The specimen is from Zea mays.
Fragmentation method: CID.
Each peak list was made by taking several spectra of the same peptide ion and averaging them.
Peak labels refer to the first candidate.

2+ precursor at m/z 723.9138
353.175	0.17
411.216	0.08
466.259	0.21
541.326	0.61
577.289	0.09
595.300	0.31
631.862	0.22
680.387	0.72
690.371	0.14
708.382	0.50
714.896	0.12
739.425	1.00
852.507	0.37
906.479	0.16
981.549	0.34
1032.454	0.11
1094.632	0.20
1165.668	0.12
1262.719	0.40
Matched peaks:
353.175 → b4+
411.216 → internal-PALE
466.259 → b5+
541.326 → y5+
577.289 → b6-H2O+
595.300 → b6+
631.862 → y12++
680.387 → y13++
690.371 → b7-H2O+
708.382 → b7+
714.896 → precursor-H2O++
739.425 → y7+
852.507 → y8+
906.479 → b9+
981.549 → y9+
1094.632 → y10+
1165.668 → y11+
1262.719 → y12+
Proposed sequence: SPPALELPTPPLSK (0.99)
Modified residues: none
Monoisotopic mass: 1445.8130 Da
Matched intensity: 98%
Residues whose order the peaks leave open: P8-T9, P10-K14